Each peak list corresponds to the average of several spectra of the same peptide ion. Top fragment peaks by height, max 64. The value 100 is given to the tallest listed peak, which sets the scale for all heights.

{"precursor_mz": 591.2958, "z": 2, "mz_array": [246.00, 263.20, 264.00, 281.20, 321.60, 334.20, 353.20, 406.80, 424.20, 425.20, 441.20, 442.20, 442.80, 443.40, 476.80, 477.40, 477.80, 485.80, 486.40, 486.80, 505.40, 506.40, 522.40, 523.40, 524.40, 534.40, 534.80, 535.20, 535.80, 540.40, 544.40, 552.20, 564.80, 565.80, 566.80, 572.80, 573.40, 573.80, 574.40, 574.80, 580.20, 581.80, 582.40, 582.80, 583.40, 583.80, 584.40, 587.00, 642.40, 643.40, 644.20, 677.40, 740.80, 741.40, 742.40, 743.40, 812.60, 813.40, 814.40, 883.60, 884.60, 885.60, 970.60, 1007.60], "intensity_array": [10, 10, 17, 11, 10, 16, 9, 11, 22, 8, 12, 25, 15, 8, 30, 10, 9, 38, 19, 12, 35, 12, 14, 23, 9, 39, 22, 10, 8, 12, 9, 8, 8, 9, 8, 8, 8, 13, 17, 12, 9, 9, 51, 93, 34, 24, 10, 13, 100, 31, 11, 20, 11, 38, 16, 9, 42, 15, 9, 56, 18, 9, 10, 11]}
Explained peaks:
- 642.40: y5
- 883.60: y8
- 582.40: parent-H2O++
- 812.60: y7
- 534.40: y10++
- 485.80: y9++
- 741.40: y6
- 505.40: y4
- 643.40: y5 isotope
- 677.40: b7
- 884.60: y8 isotope
- 742.40: y6 isotope
- 813.40: y7 isotope
- 522.40: b6-H2O
- 540.40: b6
- 506.40: y4 isotope
- 281.20: b3-H2O
- 1007.60: b10
- 406.80: y7++
- 970.60: y9
- 353.20: b4-NH3
Hits:
* NPSAAVHC(cam)VAR [99%]
Modified residues: carbamidomethylation on C8 | Molecular formula: C48H80N18O15S | Explained intensity: 48% | Cleavages seen: 8 of 10

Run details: Sample species: Danio rerio. The spectra were recorded with CID fragmentation. Low-resolution MS/MS; allow 0.5 m/z on fragment masses.